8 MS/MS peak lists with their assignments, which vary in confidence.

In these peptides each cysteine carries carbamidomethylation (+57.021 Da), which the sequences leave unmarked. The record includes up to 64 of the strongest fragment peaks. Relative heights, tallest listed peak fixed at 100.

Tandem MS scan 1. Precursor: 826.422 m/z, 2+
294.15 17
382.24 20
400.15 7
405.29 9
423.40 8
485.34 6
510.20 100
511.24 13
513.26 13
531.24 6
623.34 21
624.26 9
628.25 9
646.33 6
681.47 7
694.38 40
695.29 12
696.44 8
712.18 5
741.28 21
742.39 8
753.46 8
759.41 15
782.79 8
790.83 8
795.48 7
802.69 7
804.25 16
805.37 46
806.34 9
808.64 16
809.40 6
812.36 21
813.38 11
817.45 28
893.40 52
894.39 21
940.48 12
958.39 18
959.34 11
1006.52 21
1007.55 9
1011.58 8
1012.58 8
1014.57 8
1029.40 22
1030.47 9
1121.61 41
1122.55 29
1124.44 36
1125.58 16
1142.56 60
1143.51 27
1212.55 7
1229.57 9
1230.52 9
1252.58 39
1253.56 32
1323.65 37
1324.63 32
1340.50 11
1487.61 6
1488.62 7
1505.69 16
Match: AGTVAMDLAQAISEFK (confidence 99%)
Protein: Ribosomal protein (KP509_36G042400, A0A8T2QBD8)
Protein positions: 254-269
Precursor neutral mass: 1650.829 Da
Stretches of unproven order: G2-T3, A9-Q10
Peak identities: y2 = 294.15; b5-18 = 382.24; b5 = 400.15; y4 = 510.20; y4 isotope = 511.24; b6-18 = 513.26; b6 = 531.24; y5 = 623.34; y5 isotope = 624.26; b7-18 = 628.25; b7 = 646.33; y6 = 694.38; y6 isotope = 695.29; y13(2+) = 712.18; b8-18 = 741.28; b8-18 isotope = 742.39; b8 = 759.41; y15(2+) = 790.83; y7-17 = 805.37; y7-17 isotope = 806.34; b9-18 = 812.36; b9-18 isotope = 813.38; p-18(2+) = 817.45; y8 = 893.40; y8 isotope = 894.39; b10-18 = 940.48; b10 = 958.39; b10 isotope = 959.34; y9 = 1006.52; y9 isotope = 1007.55; b11-18 = 1011.58; b11 = 1029.40; b11 isotope = 1030.47; y10 = 1121.61; y10 isotope = 1122.55; b12 = 1142.56; b12 isotope = 1143.51; b13-17 = 1212.55; b13 = 1229.57; y11 = 1252.58; y11 isotope = 1253.56; y12 = 1323.65; y12 isotope = 1324.63; b15-18 = 1487.61; b15-17 = 1488.62; b15 = 1505.69

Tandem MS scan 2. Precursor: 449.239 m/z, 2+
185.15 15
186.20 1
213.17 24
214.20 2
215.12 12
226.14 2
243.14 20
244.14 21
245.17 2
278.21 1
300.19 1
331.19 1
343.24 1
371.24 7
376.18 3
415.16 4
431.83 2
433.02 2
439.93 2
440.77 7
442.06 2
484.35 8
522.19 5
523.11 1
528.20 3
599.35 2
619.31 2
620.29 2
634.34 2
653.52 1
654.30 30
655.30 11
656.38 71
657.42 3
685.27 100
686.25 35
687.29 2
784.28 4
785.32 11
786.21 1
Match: IVYYDPK (confidence 98%)
Protein: NAD-dependent epimerase/dehydratase domain-containing protein (KP509_26G018800, A0A8T2RKH5)
Protein positions: 338-344
Precursor neutral mass: 896.463 Da
Stretches of unproven order: Y4-D5, P6-K7
Peak identities: a2 = 185.15; b2 = 213.17; y2-18 = 226.14; y2 = 244.14; b3 = 376.18; y4 = 522.19; y4 isotope = 523.11; b5 = 654.30; b5 isotope = 655.30; y5 = 685.27; y5 isotope = 686.25; y6 = 784.28

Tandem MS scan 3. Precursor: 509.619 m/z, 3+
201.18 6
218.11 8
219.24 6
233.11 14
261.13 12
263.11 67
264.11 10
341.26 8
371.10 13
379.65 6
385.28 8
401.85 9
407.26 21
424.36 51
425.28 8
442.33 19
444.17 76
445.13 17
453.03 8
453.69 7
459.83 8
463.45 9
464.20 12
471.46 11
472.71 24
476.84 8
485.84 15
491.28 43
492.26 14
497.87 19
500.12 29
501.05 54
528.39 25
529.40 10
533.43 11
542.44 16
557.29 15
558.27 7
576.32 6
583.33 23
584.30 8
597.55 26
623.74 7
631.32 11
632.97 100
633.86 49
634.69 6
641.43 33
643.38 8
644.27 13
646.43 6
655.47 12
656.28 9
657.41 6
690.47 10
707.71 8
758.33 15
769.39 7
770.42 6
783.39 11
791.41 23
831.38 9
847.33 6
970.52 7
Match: IKDLIGENSLPEAK (confidence 99%)
Protein: Mevalonate kinase (KP509_05G009600, A0A8T2US74)
Protein positions: 90-103
Precursor neutral mass: 1525.835 Da
Stretches of unproven order: I1-K2, D3-I5, G6-E7, P11-E12, A13-K14
Peak identities: y2 = 218.11; y7(2+) = 379.65; b7(2+) = 385.28; b8(2+) = 442.33; y4 = 444.17; y4 isotope = 445.13; y9(2+) = 472.71; b9-18(2+) = 476.84; b9(2+) = 485.84; b10-18(2+) = 533.43; b10(2+) = 542.44; y5 = 557.29; y5 isotope = 558.27; b5 = 583.33; b5 isotope = 584.30; y12(2+) = 643.38; y6 = 644.27; b12-18(2+) = 646.43; b12(2+) = 655.47; y7 = 758.33; b7 = 769.39; b9 = 970.52

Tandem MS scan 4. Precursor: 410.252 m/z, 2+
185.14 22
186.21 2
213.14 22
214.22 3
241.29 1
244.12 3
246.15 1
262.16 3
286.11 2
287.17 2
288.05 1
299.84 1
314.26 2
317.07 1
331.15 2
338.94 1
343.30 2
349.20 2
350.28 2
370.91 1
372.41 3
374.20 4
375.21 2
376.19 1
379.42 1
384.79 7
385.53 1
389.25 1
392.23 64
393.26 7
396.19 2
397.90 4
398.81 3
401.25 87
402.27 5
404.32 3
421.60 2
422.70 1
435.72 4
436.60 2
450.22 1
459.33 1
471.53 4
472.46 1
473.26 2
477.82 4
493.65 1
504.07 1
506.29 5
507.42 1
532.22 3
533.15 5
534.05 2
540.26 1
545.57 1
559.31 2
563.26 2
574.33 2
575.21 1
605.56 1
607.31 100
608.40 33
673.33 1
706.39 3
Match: LVTYPVK (confidence 99%)
Protein: Rieske domain-containing protein (KP509_16G079700, A0A8T2T092)
Protein positions: 185-191
Precursor neutral mass: 818.489 Da
Stretches of unproven order: P5-K7
Peak identities: a2 = 185.14; b2 = 213.14; a3 = 286.11; y3 = 343.30; p-18(2+) = 401.25; y4 = 506.29; y4 isotope = 507.42; y5 = 607.31; y5 isotope = 608.40; y6 = 706.39

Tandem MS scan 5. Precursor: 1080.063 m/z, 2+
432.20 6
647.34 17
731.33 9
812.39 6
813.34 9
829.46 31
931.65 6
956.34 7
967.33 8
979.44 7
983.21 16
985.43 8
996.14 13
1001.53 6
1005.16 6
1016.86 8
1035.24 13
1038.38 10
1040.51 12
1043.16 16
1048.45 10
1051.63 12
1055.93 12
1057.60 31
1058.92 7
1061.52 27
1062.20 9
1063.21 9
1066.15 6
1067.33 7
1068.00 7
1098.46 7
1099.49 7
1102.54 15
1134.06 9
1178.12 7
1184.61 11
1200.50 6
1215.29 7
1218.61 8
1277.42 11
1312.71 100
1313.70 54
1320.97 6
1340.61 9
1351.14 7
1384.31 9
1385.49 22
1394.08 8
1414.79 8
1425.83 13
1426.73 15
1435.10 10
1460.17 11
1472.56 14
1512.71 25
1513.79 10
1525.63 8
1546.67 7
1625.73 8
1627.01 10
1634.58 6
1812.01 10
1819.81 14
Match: NSFANLSLPLFSMAEPVPPK (confidence 90%)
Protein: E1 ubiquitin-activating enzyme (KP509_01G117400, A0A8T2VTH5)
Protein positions: 932-951
Precursor neutral mass: 2158.111 Da
Stretches of unproven order: N1-S2, F3-N5, P9-L10, F11-K20
Peak identities: b6 = 647.34; y15(2+) = 813.34; b8-18 = 829.46; y18(2+) = 979.44; b10-17 = 1040.51; b10 = 1057.60; y10 = 1102.54; y12 = 1312.71; y12 isotope = 1313.70; y13 = 1425.83; y14 = 1512.71; y14 isotope = 1513.79

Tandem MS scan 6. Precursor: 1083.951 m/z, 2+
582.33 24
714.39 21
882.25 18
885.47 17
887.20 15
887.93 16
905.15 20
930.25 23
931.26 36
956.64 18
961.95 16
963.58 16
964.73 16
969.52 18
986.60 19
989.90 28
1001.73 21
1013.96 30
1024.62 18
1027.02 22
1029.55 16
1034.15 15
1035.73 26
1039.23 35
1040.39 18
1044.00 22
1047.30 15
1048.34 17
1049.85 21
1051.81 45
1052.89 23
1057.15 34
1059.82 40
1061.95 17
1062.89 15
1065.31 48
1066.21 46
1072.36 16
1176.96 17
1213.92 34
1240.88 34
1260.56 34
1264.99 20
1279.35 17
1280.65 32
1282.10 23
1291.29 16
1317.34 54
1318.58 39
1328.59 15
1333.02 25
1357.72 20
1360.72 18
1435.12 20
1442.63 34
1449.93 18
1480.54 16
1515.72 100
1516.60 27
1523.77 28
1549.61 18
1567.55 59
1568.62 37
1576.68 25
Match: GIGDGTVSYGM[+15.9949]DDSDDIFMR (confidence 40%) or GIGDGTVSYGMDDSDDIFM[+15.9949]R (confidence 20%)
Same sequence; the site is what is uncertain.
Precursor neutral mass: 2165.887 Da
Peak identities (top candidate): b7-18 = 582.33; y10 = 1260.56; y11 = 1317.34; y12 = 1480.54; y13-18 = 1549.61; y13 = 1567.55; y13 isotope = 1568.62

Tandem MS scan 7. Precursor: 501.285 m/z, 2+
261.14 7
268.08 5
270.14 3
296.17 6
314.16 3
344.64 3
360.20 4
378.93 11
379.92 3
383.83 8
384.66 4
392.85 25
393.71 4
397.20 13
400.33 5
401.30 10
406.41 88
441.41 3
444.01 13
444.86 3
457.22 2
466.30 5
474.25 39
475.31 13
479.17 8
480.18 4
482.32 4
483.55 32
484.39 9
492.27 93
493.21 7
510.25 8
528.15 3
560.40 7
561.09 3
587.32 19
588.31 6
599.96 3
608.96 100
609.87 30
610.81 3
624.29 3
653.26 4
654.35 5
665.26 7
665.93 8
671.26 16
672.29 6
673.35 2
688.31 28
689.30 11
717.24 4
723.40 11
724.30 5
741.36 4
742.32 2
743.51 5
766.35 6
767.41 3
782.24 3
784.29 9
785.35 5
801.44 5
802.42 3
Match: EAITLNVNK (confidence 99%)
Protein: Stress-response A/B barrel domain-containing protein (KP509_17G078000, A0A8T2SXL4)
Protein positions: 113-121
Precursor neutral mass: 1000.555 Da
Stretches of unproven order: E1-A2, N8-K9
Peak identities: y2 = 261.14; b3-18 = 296.17; b3 = 314.16; y3 = 360.20; b4-18 = 397.20; y7(2+) = 401.30; y4-17 = 457.22; y4 = 474.25; y4 isotope = 475.31; p-18(2+) = 492.27; b5-18 = 510.25; b5 = 528.15; y5 = 587.32; y5 isotope = 588.31; b6-18 = 624.29; y6-17 = 671.26; y6-17 isotope = 672.29; y6 = 688.31; y6 isotope = 689.30; b7-18 = 723.40; b7 = 741.36; b7 isotope = 742.32; y7 = 801.44; y7 isotope = 802.42

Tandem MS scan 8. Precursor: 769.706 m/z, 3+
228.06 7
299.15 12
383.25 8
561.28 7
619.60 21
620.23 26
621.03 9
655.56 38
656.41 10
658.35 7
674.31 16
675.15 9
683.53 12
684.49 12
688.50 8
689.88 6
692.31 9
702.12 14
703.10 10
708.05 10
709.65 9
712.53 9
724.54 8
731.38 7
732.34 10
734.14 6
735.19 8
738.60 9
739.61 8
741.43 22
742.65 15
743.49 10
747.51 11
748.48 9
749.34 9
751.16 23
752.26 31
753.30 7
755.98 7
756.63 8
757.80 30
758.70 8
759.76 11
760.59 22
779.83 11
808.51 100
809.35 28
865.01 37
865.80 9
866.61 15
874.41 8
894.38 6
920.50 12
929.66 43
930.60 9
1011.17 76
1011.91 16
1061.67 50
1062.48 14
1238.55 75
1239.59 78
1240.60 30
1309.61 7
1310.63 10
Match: NATYELGPGDFLYTPAGDIHR (confidence 99%)
Protein: Uncharacterized protein (KP509_23G016600, A0A8T2RZE3)
Protein positions: 266-286
Precursor neutral mass: 2306.096 Da
Stretches of unproven order: N1-A2, P8-Y13, P15-A16, G17-R21
Peak identities: y5(2+) = 299.15; y7(2+) = 383.25; b5-18 = 561.28; y17(3+) = 620.23; b6-18 or y18(3+) = 674.31; b6 = 692.31; b13-18(2+) = 712.53; b7-17 = 732.34; y14(2+) = 779.83; y15(2+) = 808.51; y16(2+) = 865.01; y8 = 866.61; y17-18(2+) = 920.50; y17(2+) = 929.66; y18(2+) = 1011.17; y19(2+) = 1061.67

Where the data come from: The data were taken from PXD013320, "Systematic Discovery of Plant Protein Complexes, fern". Species of origin: Ceratopteris richardii. Protease used: trypsin. The data come from Orbitrap Fusion. MS2 resolution: low (0.5 m/z tolerance).